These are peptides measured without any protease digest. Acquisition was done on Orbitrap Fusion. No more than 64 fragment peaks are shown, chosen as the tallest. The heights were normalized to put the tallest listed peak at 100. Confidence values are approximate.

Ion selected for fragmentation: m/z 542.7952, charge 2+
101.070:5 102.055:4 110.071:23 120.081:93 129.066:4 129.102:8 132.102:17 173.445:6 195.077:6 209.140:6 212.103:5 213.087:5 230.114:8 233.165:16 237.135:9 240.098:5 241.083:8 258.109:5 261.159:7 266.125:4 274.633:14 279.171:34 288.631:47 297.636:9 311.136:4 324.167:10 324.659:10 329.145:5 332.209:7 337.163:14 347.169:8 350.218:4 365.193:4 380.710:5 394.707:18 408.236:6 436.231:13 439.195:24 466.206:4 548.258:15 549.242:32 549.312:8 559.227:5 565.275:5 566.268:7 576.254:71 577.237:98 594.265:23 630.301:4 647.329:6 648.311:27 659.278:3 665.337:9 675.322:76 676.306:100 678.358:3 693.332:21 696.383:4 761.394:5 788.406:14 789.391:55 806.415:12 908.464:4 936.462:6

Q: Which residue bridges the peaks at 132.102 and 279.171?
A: Here the gap is 147.069, a match for phenylalanine (F) with its residue mass of 147.068.

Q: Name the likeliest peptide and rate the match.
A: QEAQHVLFL
Probability: 99%
Lower-ranked matches: nothing close

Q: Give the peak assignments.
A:
- 132.102: y1
- 279.171: y2
- 258.109: b2
- 329.145: b3
- 594.265: b5
- 297.636: b5^2+
- 693.332: b6
- 347.169: b6^2+
- 806.415: b7
- 261.159: y2-18
- 240.098: b2-18
- 241.083: b2-17
- 311.136: b3-18
- 439.195: b4-18
- 576.254: b5-18
- 577.237: b5-17
- 288.631: b5-18^2+
- 675.322: b6-18
- 676.306: b6-17
- 788.406: b7-18
- 789.391: b7-17
- 394.707: b7-18^2+
- 936.462: b8-17
- 101.070: a1
- 230.114: a2
- 566.268: a5
- 665.337: a6
- 209.140: int HV-28
- 237.135: int HV
- 266.125: int QH
- 337.163: int AQH
- 350.218: int HVL
- 365.193: int QHV
- 436.231: int AQHV
- 466.206: int EAQH
- 102.055: E immonium
- 110.071: H immonium
- 120.081: F immonium

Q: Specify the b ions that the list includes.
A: b2, b3, b5, b6 and b7.